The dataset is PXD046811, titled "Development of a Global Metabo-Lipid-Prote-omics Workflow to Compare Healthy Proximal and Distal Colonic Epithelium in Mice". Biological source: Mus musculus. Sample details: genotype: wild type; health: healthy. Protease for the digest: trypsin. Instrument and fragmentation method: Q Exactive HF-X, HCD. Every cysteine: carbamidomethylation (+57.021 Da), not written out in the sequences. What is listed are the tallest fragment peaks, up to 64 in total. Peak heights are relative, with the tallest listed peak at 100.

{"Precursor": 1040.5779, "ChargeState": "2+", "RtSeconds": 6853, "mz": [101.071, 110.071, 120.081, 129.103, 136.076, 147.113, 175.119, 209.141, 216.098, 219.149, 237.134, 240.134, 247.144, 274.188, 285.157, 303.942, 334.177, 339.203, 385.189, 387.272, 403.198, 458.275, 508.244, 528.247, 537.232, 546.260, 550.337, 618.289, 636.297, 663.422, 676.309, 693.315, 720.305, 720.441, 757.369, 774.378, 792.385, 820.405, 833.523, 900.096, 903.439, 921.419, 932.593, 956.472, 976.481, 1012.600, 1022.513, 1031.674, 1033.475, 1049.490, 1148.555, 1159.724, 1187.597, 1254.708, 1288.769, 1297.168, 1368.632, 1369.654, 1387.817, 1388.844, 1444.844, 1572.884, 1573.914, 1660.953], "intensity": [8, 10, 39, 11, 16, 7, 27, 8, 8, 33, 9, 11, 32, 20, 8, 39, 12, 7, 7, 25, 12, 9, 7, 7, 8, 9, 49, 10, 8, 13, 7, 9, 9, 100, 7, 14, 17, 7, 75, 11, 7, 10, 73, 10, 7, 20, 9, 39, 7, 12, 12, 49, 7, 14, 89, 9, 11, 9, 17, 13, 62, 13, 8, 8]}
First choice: VFSSSQGVEQVVLGLYIVR
Confidence: near certain
Mods: none | Monoisotopic mass: 2079.1364 Da | Explained intensity: 75% | Cleavages seen: 16 of 18 | Source protein: U6 snRNA-associated Sm-like protein LSm8 (Lsm8, Q6ZWM4) | Residues: 45-63 | Species: Mus musculus | Measured neutral mass: 2079.141 Da | Residues whose order the peaks leave open: V1-F2
Assigned peaks: y(1) at 175.119, y(2) at 274.188, y(3) at 387.272, y(4) at 550.337, y(5) at 663.422, y(6) at 720.441, y(7) at 833.523, y(8) at 932.593, y(9) at 1031.674, y(10) at 1159.724, y(11) at 1288.769, y(12) at 1387.817, y(13) at 1444.844, y(14) at 1572.884, b(2) at 247.144, b(3) at 334.177, b(5) at 508.244, b(6) at 636.297, b(7) at 693.315, b(8) at 792.385, b(9) at 921.419, b(10) at 1049.490, b(11) at 1148.555, b(4)-H2O at 403.198, b(6)-H2O at 618.289, b(8)-H2O at 774.378, b(9)-H2O at 903.439, a(2) at 219.149, internal SQ at 216.098, internal QGV at 285.157, imm(Q) at 101.071, imm(F) at 120.081, imm(Y) at 136.076